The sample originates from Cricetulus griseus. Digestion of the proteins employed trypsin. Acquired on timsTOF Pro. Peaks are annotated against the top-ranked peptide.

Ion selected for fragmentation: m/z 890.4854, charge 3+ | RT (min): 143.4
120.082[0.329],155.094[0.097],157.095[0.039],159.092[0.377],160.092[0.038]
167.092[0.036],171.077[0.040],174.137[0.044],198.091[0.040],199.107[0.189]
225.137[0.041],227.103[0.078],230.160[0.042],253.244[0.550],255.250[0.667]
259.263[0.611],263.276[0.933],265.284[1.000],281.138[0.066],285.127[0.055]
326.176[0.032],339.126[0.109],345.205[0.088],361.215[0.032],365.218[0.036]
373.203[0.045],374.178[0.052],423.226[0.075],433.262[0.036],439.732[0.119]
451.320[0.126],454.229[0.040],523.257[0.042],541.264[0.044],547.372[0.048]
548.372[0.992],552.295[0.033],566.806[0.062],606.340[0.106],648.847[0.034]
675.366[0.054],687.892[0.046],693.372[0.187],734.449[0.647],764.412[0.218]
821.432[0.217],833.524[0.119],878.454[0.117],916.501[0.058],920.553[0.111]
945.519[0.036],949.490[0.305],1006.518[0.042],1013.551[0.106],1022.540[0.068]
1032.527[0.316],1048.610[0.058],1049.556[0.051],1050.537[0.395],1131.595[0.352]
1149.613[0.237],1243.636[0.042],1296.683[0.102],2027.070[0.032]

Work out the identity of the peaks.
y1 451.320
y2 548.372
y3 734.449
y4 833.524
y5 920.553
y7 1048.610
b3 606.340
b4 693.372
b5 764.412
b6 821.432
b7 878.454
b8 949.490
b9 1050.537
b10 1149.613
b11 1296.683
y15-NH3++ 916.501
b4-H2O 675.366
b9-H2O 1032.527
b10-H2O 1131.595
a9 1022.540
internal PE-CO 199.107
internal PE 227.103
internal PEVGA 454.229
internal PEVGAS 541.264
immonium F 120.082
immonium W 159.092

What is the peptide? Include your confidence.
[+304.2071]-SDVSAGGATVFPEVGASVWPK[+304.2071]
Confidence: 99%

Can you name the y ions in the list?
y1, y2, y3, y4, y5 and y7.